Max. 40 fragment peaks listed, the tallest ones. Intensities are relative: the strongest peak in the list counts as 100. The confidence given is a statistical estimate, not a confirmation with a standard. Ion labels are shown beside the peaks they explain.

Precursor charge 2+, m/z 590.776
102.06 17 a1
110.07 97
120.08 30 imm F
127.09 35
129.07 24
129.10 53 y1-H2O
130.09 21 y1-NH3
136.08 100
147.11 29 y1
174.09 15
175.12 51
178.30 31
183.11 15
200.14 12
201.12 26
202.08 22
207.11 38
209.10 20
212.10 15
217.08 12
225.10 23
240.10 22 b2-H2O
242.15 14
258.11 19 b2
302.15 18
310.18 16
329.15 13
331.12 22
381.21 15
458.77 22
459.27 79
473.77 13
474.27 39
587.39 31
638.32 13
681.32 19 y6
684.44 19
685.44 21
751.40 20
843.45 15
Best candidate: EQLEGFSQDK
Match probability: 0.90
PTMs: none; Chemical formula: C50H77N13O20; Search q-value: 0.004; Observed mass: 1179.537 Da; Residues the ladder does not order: E1-Q2, L3-E4, G5-D9

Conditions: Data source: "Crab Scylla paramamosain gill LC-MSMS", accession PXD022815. Species of origin: Scylla paramamosain. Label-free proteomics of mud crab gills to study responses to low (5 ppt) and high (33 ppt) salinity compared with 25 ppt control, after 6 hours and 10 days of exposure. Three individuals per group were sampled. Enzymatic digestion was performed using trypsin. Which instrument and fragmentation? Orbitrap Fusion Lumos and HCD.